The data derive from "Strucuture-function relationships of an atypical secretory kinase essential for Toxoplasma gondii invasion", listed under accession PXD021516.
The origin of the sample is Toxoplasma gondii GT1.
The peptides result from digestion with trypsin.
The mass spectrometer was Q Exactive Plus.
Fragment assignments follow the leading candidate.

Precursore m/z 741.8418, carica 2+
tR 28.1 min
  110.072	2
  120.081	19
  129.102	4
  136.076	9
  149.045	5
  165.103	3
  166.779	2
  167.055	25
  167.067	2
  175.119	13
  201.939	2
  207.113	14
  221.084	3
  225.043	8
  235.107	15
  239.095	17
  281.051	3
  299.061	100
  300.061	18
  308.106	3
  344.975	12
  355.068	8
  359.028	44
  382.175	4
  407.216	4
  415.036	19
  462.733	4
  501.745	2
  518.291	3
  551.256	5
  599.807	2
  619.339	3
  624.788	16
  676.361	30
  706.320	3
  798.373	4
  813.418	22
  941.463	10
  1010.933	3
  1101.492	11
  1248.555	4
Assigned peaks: 676.361 is y6; 813.418 is y7; 120.081 is immonium F; 624.788 is y10^2; 235.107 is b2; 207.113 is a2; 175.119 is y1; 1101.492 is y9; 941.463 is y8; 136.076 is immonium Y; 551.256 is y9^2; 407.216 is y7^2; 462.733 is y8-NH3^2; 382.175 is b3; 706.320 is y11^2; 619.339 is y5; 518.291 is y4; 110.072 is immonium H
Proposed sequence: AYFC[Carbamidomethyl]QHGTTLER - firm, 99%
Share of listed intensity explained: 39%
Protein: Histidine--tRNA ligase, cytoplasmic (TGGT1_280600, S7W2N3)
Organism: Toxoplasma gondii